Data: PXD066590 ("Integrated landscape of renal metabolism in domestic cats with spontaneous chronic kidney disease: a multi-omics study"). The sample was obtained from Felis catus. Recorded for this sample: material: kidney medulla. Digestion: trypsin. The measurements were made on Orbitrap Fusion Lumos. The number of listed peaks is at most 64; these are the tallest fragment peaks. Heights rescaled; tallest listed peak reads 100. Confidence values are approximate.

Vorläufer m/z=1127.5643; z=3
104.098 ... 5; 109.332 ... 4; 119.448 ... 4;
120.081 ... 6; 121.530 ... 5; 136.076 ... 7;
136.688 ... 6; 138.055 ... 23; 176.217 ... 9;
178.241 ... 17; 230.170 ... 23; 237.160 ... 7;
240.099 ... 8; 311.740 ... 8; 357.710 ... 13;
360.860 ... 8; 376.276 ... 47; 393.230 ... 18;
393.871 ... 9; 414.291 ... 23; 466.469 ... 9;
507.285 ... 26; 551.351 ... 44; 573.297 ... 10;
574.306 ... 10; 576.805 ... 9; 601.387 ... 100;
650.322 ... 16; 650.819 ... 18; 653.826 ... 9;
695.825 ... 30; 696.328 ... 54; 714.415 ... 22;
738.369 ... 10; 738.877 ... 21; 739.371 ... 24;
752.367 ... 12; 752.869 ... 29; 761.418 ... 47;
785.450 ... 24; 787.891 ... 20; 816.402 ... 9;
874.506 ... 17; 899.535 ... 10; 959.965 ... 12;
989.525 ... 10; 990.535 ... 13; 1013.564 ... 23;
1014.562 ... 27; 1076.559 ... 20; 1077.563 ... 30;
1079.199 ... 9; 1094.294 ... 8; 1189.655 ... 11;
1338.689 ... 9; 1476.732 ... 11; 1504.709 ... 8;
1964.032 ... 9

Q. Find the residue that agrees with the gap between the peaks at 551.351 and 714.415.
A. They sit 163.064 apart, and that matches tyrosine (Y) (residue mass 163.063).

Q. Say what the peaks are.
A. y1 +K[TMT6plex] (376.28), y3 +PQ (601.39), y4 +C[Carbamidomethyl] (761.42), y5 +I (874.51), y6 +D (989.53), y7 +S (1076.56), y8 +I (1189.66), b2 +[TMT6plex]-AI (414.29), b3 +H (551.35), b4 +Y (714.42), b4++ (357.71), b5 +A (785.45), b5++ (393.23), b7 +LD (1013.56), b7++ (507.29), b10++ +C[Carbamidomethyl]C[Carbamidomethyl]G (695.83), b11++ +L (752.37), b12++ +A (787.89), b13++ +G (816.40), imm. F (120.08), imm. Y (136.08), whole tag (230.17), b7 iso1 (1014.56)

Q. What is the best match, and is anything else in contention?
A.
* [TMT6plex]-AIHYALDC[Carbamidomethyl]C[Carbamidomethyl]GLAGGVEQFISDIC[Carbamidomethyl]PQK[TMT6plex] 0.99

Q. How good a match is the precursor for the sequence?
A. The calculated m/z equals 1127.5662; accordingly, the error equals -1.7 ppm.

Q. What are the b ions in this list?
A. b2, b3, b4, b5, b7, b10, b11, b12 and b13.